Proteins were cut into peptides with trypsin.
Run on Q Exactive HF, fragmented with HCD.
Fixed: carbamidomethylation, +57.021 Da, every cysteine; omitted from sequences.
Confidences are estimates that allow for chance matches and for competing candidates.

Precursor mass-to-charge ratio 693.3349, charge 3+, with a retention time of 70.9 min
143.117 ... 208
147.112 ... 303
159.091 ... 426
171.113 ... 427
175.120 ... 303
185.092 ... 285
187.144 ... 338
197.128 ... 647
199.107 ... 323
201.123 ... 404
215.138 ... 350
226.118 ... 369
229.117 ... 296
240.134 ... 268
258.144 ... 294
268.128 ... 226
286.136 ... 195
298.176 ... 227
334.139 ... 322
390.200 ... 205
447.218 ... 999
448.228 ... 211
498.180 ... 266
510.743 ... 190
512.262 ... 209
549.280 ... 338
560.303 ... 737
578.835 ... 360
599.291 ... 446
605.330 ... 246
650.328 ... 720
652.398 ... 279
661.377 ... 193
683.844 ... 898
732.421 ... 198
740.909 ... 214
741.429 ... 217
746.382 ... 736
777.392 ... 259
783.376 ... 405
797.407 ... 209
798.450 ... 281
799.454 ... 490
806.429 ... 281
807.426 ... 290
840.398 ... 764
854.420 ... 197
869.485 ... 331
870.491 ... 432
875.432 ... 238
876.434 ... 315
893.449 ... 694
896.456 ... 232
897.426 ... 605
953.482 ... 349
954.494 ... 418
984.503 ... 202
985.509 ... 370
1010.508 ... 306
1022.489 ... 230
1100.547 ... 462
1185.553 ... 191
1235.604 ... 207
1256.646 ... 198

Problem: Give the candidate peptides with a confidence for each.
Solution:
  GFGHLSPTGTTEFWLGNEK (prob. 0.99)

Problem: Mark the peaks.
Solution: y(1) 147.112; y(3) 390.200; y(4) 447.218; y(5) 560.303; y(6) 746.382; y(7) 893.449; y(8) 1022.489; b(5) 512.262; b(6) 599.291; b(9) 854.420; b(12) 1185.553; y(2)-18 258.144; y(7)-18 875.432; y(7)-17 876.434; int(LSP) 298.176; imm. W 159.091

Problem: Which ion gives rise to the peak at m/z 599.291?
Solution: That's b(6) at m/z 599.291, in other words the first 6 residues (GFGHLS), charge 1+.